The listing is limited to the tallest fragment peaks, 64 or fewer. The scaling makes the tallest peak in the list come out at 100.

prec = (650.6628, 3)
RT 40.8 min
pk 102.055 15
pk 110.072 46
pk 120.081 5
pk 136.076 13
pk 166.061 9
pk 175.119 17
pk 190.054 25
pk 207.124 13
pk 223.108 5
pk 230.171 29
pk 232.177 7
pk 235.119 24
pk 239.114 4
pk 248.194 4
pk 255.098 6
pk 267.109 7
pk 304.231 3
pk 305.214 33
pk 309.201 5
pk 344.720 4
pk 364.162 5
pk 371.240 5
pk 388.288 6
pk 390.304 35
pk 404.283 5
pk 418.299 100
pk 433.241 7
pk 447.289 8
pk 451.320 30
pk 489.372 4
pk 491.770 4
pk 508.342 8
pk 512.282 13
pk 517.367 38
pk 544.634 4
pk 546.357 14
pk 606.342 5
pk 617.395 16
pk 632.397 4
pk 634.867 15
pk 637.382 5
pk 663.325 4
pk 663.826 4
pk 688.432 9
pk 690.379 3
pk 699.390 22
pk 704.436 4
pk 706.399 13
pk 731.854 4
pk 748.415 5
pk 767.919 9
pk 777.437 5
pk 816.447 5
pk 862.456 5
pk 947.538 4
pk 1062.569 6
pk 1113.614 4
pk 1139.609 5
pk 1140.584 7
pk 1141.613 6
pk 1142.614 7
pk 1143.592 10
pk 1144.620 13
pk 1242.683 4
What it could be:
1. (ac)-M(ox)EPHEAETFVNK(tmtpro)R | 99%
Mods: acetylation on the N-terminus, oxidation on M1 and a TMTpro tag on K12
Elemental formula: C78[13C]7H133N21[15N]2O27S
Mass error: +1.4 ppm
Share of listed intensity explained: 29%
Cleavages seen: 6 of 12
Peak labels:
| m/z | ion |
|---|---|
| 102.06 | imm. E |
| 110.07 | imm. H |
| 120.08 | imm. F |
| 175.12 | y_1 |
| 190.05 | b_1 |
| 255.10 | b_2-CH4SO |
| 305.21 | intact tag |
| 512.28 | y_10³⁺ |
| 544.63 | y_11³⁺ |
| 634.87 | y_8²⁺ |
| 690.38 | y_9-H2O²⁺ |
| 699.39 | y_9²⁺ |
| 704.44 | y_3-NH3 |
| 767.92 | y_10²⁺ |
| 816.45 | y_11²⁺ |

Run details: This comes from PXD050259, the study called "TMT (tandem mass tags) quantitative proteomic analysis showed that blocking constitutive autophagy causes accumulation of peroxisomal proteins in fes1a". Sample: Arabidopsis thaliana. The sample: material: seedlings; medium: MS solid medium. Protease for the digest: trypsin. Acquired on Q Exactive HF with HCD.